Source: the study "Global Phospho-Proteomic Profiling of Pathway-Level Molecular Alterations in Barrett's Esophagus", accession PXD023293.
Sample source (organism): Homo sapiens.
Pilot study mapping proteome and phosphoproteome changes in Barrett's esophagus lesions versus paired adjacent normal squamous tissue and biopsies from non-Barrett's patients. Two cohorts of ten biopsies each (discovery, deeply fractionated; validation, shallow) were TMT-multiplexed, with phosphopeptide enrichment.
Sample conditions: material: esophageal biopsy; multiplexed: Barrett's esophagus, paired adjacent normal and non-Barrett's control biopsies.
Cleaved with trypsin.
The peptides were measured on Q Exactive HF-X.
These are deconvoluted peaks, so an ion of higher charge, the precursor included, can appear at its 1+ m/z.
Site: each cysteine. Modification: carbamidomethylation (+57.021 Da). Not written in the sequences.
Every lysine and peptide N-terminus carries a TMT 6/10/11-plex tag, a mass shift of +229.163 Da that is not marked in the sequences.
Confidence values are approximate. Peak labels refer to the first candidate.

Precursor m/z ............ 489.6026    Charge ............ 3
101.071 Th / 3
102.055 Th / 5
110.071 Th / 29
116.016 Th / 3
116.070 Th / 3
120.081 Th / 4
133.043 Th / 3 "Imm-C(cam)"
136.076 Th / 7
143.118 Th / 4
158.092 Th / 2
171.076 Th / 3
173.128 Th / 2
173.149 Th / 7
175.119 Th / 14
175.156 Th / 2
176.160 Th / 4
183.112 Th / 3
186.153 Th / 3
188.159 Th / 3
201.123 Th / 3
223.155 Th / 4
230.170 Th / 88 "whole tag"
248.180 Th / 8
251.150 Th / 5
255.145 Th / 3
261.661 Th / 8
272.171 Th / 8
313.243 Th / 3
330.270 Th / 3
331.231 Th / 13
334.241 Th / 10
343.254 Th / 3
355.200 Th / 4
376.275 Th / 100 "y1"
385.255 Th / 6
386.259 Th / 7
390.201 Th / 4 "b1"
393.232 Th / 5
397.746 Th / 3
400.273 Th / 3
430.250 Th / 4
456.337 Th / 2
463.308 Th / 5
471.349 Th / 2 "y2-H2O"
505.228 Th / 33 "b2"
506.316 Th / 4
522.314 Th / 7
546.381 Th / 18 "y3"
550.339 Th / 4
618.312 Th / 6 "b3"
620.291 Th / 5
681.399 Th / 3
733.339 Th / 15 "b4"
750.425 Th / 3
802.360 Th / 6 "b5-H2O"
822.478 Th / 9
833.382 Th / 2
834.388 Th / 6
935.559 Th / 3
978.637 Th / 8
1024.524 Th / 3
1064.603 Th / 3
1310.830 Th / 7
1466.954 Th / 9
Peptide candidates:
  CDLDSTGLK 99%
Calculated monoisotopic mass: 1465.7852 Da
Precursor mass error: +0.5 ppm
Bond coverage: 6 of 8
Protein's organism: Homo sapiens
Order not fixed by the main ion series: S5-T6, G7-L8